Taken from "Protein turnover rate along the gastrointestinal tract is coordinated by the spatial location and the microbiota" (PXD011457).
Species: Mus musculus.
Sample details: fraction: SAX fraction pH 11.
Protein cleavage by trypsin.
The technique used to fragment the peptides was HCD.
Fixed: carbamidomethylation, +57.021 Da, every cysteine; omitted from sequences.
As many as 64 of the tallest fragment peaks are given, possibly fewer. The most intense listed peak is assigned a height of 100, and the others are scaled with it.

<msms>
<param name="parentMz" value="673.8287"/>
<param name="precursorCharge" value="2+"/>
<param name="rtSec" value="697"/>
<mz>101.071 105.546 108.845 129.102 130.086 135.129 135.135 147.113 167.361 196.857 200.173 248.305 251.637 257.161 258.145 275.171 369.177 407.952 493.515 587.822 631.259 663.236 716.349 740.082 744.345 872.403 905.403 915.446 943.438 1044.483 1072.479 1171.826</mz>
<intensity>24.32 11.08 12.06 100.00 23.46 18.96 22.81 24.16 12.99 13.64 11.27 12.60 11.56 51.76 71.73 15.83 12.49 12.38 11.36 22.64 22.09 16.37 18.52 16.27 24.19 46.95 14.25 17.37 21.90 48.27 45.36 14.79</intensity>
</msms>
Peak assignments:
ion	m/z
y1	147.113
y2	275.171
b5	631.259
b6	744.345
b7	872.403
b8	943.438
b9	1072.479
y1-H2O	129.102
y1-NH3	130.086
y2-H2O	257.161
y2-NH3	258.145
a6	716.349
a8	915.446
a9	1044.483
immonium Q	101.071
Best candidate: GRCEQLQAEQK
Confidence in the match: 99%
Calculated monoisotopic mass: 1345.6408 Da | Mass error: +1.5 ppm | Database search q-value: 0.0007 | From protein: Tax1-binding protein 1 homolog (Tax1bp1, Q3UKC1) | Protein's organism: Mus musculus | Order not shown by the fragments: G1-Q5